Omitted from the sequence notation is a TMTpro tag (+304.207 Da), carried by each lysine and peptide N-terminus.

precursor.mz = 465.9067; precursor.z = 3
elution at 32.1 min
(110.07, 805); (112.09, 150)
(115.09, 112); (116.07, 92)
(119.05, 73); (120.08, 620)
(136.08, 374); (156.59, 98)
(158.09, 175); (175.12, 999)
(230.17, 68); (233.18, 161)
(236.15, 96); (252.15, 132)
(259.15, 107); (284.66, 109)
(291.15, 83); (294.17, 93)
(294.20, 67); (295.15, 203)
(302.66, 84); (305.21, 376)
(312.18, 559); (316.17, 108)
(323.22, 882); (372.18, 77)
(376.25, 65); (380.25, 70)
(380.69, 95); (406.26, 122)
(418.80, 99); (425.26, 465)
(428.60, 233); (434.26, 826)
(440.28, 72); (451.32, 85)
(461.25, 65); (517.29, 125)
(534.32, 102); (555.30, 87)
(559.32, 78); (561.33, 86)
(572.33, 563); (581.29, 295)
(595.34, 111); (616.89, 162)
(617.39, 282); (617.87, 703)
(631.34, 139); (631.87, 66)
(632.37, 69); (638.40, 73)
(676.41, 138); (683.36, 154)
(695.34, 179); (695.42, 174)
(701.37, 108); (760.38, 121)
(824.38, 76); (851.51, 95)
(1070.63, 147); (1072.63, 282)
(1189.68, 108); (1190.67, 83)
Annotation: y1 = 175.12 | y2 = 312.18 | y2^2+ = 156.59 | y3 = 425.26 | y4 = 572.33 | y5 = 701.37 | b1 = 434.26 | b2 = 581.29 | b3 = 695.34 | b4 = 824.38 | y1-17 = 158.09 | y2-18 = 294.17 | y2-17 = 295.15 | y4-17 = 555.30 | y5-18 = 683.36 | b2-64 = 517.29 | b3-64 = 631.34 | b4-64 = 760.38 | a1 = 406.26 | imm. H = 110.07 | imm. R-17 = 112.09 | imm. F = 120.08 | intact tag = 305.21
Proposed peptide: EM(ox)NEFIHR - high, 99%
Mods: oxidation on M2
Molecular formula: C54[13C]7H95N15[15N]2O18S
Theoretical neutral mass: 1394.6937 Da
Explained intensity: 54%
Backbone bonds with an ion: 7 of 7
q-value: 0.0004
Protein's organism: Mus musculus
Precursor neutral mass: 1394.698 Da
Order not fixed by the main ion series: none

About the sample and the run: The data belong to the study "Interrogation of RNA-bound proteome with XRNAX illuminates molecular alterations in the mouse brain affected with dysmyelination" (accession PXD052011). Sample species: Mus musculus. Trizol phase separation; XRNAX interphase extraction after 254 nm UV crosslinking, silica purification, RNase A; trypsin digestion, on-column TMT labelling, high-pH fractionation; nano-LC PepMap C18, Q Exactive HF-X, HCD, data-dependent acquisition. Sample details: material: whole brain. The proteins underwent trypsin digestion. Fragmentation was carried out by HCD, with Q Exactive HF-X as the instrument.